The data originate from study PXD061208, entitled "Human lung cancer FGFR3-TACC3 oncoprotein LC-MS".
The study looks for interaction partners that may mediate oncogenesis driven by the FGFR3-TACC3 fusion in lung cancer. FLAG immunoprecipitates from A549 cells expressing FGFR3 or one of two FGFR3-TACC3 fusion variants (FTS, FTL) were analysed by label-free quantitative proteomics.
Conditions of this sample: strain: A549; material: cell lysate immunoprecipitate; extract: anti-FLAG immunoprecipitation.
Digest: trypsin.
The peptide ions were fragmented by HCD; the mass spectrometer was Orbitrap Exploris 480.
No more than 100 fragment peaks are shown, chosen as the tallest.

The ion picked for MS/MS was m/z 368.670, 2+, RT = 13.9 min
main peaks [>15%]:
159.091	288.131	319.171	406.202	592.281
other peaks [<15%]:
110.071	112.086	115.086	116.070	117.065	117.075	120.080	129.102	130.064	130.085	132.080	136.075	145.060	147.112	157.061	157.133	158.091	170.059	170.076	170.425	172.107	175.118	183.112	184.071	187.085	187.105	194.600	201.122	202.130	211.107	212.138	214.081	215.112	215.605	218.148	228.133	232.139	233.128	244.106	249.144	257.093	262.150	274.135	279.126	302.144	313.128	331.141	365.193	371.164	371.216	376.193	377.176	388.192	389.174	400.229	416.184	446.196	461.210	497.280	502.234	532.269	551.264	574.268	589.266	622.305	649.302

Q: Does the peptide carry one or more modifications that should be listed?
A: No, there is none to report.

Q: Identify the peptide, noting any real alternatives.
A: SGWSSGR
Est. probability: 0.99

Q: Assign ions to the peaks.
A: 112.086 (R-NH3 immonium), 117.065 (a2), 145.060 (b2), 158.091 (y1-NH3), 159.091 (W immonium), 175.118 (y1), 194.600 (y4-H2O²⁺), 215.112 (y2-NH3), 232.139 (y2), 244.106 (internal GW), 288.131 (y5-NH3²⁺), 302.144 (y3-NH3), 313.128 (b3-H2O), 319.171 (y3), 331.141 (b3), 388.192 (y4-H2O), 389.174 (y4-NH3), 406.202 (y4), 574.268 (y5-H2O), 592.281 (y5), 649.302 (y6)

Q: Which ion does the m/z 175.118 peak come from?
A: Ion y1 is the peak at m/z 175.118: the last residue (R), charge 1+.

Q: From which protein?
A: ATP-dependent RNA helicase DDX50 (DDX50, Q9BQ39), residues 680 to 686.

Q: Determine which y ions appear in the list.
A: y1, y2, y3, y4, y5 and y6.

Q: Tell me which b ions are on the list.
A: b2 and b3.